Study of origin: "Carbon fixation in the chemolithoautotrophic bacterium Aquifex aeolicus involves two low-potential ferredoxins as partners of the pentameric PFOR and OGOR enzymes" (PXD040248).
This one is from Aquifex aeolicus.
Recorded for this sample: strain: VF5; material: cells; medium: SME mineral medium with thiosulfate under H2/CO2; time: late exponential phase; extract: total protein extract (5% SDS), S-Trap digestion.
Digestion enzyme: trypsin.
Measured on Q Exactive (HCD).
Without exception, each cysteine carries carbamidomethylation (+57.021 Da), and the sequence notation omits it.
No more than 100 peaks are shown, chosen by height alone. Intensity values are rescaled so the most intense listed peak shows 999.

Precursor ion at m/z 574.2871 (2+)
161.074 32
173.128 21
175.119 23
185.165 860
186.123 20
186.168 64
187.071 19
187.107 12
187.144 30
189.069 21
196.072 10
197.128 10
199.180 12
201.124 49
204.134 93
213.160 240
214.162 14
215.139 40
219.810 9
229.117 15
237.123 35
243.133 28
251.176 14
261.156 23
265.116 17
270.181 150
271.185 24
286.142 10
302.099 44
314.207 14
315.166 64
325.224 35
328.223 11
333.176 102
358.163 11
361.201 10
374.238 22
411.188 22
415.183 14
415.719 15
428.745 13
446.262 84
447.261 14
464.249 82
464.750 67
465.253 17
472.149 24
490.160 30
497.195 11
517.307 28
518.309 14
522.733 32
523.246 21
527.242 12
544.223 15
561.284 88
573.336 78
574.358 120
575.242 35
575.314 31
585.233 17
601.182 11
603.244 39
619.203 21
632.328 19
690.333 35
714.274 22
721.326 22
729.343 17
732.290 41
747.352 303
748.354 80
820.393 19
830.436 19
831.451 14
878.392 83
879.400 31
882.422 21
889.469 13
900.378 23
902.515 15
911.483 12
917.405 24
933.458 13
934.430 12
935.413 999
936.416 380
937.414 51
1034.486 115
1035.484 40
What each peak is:
- internal GM-28, 161.074
- a2, 185.165
- y2-18, 186.123
- a2 isotope, 186.168
- internal GE, 187.071
- y2-17, 187.107
- internal GM, 189.069
- internal DI-28, 201.124
- y2, 204.134
- b2, 213.160
- b2 isotope, 214.162
- internal IE-28, 215.139
- internal DI, 229.117
- internal IE, 243.133
- b3, 270.181
- b3 isotope, 271.185
- internal GED, 302.099
- y3-18, 315.166
- y3, 333.176
- internal EDI, 358.163
- internal GEDI, 415.183
- y4, 446.262
- y4 isotope, 447.261
- y5, 561.284
- y6, 690.333
- y7-18, 729.343
- y7, 747.352
- y7 isotope, 748.354
- y8, 878.392
- y8 isotope, 879.400
- y9-18, 917.405
- y9, 935.413
- y9 isotope, 936.416
- y9 2nd isotope, 937.414
- y10, 1034.486
- y10 isotope, 1035.484
Sequence: LVGMGEDIEGK
Confidence: 99%
PTMs: none
Chemical formula: C48H82N12O18S
Error: +0.5 ppm
Matched intensity: 76%
Backbone bonds with an ion: 9 of 10
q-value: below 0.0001
Protein: Probable glycine dehydrogenase (decarboxylating) subunit 1 (gcvPA, O67193)
Taxon: Aquifex aeolicus
Measured neutral mass: 1146.560 Da
Order not shown by the fragments: G10-K11